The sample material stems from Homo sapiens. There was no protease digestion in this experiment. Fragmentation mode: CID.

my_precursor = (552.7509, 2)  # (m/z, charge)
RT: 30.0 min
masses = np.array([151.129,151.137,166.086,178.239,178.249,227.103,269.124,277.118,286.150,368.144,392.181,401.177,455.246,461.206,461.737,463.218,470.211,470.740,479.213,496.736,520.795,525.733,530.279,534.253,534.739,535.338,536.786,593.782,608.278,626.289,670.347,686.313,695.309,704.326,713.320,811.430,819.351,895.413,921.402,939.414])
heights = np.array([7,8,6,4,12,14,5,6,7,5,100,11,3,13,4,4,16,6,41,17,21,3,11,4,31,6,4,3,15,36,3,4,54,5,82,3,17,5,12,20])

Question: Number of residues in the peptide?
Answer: It has 9 residues.

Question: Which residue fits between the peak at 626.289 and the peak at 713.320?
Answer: Observed difference: 87.031. Matching residue: serine (S). Residue mass: 87.032.

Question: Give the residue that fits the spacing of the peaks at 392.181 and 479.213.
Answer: The peaks are 87.032 apart, matching serine (S) with residue mass 87.032.

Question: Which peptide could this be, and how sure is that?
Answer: ERDPQSPEF
Est. probability: 0.99
Alternatives: none close

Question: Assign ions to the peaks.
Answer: 392.18: y(3), 713.32: b(6), 695.31: b(6)-18, 479.21: y(4), 626.29: b(5), 939.41: b(8), 819.35: y(7), 470.21: b(8)^2, 608.28: b(5)-18, 227.10: int(PE), 461.21: y(4)-18, 921.40: b(8)-18, 401.18: b(3), 286.15: b(2), 277.12: y(2)-18, 166.09: y(1), 269.12: b(2)-17, 704.33: y(6), 686.31: y(6)-18

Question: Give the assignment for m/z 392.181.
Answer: The peak at m/z 392.181 is the ion y(3), which here means the last 3 residues (PEF), charge 1+.